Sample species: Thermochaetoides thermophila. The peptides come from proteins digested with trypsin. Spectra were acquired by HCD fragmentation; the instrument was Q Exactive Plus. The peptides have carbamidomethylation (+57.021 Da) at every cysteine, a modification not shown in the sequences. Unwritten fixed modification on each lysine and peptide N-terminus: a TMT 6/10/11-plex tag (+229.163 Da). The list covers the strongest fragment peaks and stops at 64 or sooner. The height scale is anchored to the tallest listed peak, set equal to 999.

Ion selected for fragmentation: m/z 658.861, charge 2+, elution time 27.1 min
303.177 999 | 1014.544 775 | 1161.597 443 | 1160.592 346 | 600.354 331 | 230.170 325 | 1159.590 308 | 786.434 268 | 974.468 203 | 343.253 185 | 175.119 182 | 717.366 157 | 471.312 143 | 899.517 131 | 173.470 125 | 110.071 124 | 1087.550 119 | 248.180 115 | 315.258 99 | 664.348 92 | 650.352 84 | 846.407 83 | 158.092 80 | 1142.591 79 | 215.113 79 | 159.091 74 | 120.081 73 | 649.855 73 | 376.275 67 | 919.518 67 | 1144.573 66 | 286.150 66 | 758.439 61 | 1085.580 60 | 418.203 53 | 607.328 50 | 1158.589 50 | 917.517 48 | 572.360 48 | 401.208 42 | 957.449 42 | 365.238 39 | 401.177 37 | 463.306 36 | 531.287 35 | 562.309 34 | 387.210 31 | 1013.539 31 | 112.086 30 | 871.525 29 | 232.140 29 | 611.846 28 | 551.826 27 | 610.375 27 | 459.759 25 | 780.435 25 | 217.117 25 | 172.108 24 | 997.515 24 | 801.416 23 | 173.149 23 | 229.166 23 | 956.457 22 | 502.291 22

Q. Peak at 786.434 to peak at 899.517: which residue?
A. Between the peaks lies a gap of 113.083, matching leucine or isoleucine (L/I), for which the residue mass is 113.084.

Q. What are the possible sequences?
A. LQEWIDAGR
Match probability: 0.99
Lower-ranked matches: -

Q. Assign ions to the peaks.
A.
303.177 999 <y3> | 1014.544 775 <b6> | 1161.597 443 <?> | 1160.592 346 <?> | 600.354 331 <b3> | 230.170 325 <whole tag> | 1159.590 308 <?> | 786.434 268 <b4> | 974.468 203 <y8> | 343.253 185 <b1> | 175.119 182 <y1> | 717.366 157 <y6> | 471.312 143 <b2> | 899.517 131 <b5> | 173.470 125 <?> | 110.071 124 <?> | 1087.550 119 <?> | 248.180 115 <?> | 315.258 99 <a1> | 664.348 92 <?> | 650.352 84 <prec-NH3++> | 846.407 83 <y7> | 158.092 80 <y1-NH3> | 1142.591 79 <b8> | 215.113 79 <y2-NH3> | 159.091 74 <W immonium> | 120.081 73 <?> | 649.855 73 <prec-H2O++> | 376.275 67 <?> | 919.518 67 <?> | 1144.573 66 <?> | 286.150 66 <y3-NH3> | 758.439 61 <a4> | 1085.580 60 <b7> | 418.203 53 <y4> | 607.328 50 <?> | 1158.589 50 <?> | 917.517 48 <?> | 572.360 48 <a3> | 401.208 42 <?> | 957.449 42 <y8-NH3> | 365.238 39 <?> | 401.177 37 <y4-NH3> | 463.306 36 <?> | 531.287 35 <y5> | 562.309 34 <?> | 387.210 31 <?> | 1013.539 31 <?> | 112.086 30 <R-NH3 immonium> | 871.525 29 <a5> | 232.140 29 <y2> | 611.846 28 <?> | 551.826 27 <?> | 610.375 27 <?> | 459.759 25 <?> | 780.435 25 <?> | 217.117 25 <?> | 172.108 24 <?> | 997.515 24 <b6-NH3> | 801.416 23 <?> | 173.149 23 <?> | 229.166 23 <?> | 956.457 22 <y8-H2O> | 502.291 22 <?>

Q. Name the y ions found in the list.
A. y1, y2, y3, y4, y5, y6, y7 and y8.